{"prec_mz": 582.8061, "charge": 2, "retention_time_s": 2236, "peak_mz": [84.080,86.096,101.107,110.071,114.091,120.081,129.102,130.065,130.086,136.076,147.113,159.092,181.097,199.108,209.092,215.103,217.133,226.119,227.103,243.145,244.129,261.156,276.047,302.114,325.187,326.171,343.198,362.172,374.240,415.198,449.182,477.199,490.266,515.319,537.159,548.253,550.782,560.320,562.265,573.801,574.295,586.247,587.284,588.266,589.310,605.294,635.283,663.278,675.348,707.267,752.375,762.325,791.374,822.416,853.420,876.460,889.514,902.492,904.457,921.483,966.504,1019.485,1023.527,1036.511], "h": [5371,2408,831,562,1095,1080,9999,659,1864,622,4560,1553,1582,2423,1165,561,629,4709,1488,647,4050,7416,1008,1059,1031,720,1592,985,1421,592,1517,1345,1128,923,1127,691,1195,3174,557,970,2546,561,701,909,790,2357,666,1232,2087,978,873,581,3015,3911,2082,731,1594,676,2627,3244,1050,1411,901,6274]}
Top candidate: [+42.0106]-VGLTYHFGTK - 80% or something else - 20%
Neutral mass: 1163.598 Da
Assigned peaks: y1+ 147.113 | y5+ 589.310 | y6+ 752.375 | y7+ 853.420 | y8+ 966.504 | y9+ 1023.527 | b2+ 199.108 | y1-H2O+ 129.102 | y1-NH3+ 130.086 | b2-H2O+ 181.097 | a1+ 114.091 | precursor-H2O++ 573.801 | precursor-NH3++ 574.295 | imm. K-NH3 84.080 | imm. L/I 86.096 | imm. K 101.107 | imm. H 110.071 | imm. F 120.081 | imm. Y 136.076

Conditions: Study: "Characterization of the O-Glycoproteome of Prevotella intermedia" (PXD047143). The sample originates from Prevotella intermedia ATCC 25611 = DSM 20706. Sample conditions: strain: ATCC 25611. The sample was digested using trypsin. The data come from Orbitrap Fusion Lumos.